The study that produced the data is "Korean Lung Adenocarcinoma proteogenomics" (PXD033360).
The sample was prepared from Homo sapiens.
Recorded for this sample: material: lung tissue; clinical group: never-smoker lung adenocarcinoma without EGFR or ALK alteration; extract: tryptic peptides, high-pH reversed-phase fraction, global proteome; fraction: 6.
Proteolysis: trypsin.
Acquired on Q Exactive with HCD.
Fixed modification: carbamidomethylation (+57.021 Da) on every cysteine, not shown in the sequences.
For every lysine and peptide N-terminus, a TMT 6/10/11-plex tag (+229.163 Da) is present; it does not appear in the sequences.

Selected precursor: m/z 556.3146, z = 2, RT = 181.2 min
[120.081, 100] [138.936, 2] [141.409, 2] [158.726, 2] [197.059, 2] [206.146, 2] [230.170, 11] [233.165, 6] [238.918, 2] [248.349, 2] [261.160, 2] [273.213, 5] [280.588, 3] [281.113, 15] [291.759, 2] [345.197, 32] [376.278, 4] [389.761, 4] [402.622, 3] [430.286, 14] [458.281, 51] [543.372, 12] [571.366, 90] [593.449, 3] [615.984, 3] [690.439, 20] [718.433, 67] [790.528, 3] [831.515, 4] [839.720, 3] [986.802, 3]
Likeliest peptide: DILFLFD - high, 90%
Mods: only the fixed ones
Chemical formula: C52[13C]4H83N8[15N]O14
Monoisotopic mass: 1110.6164 Da
Error: -1.6 ppm
Share of listed intensity explained: 89%
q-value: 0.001
Source protein: Collagen alpha-3(VI) chain (COL6A3, P12111)
Residues: 837-843
Taxon: Homo sapiens
Precursor neutral mass: 1110.615 Da
Peaks accounted for: 120.081: imm. F; 230.170: intact tag; 233.165: int. LF-CO; 261.160: int. LF; 281.113: y2+; 345.197: b1+; 430.286: a2+; 458.281: b2+; 543.372: a3+; 571.366: b3+; 690.439: a4+; 718.433: b4+; 831.515: b5+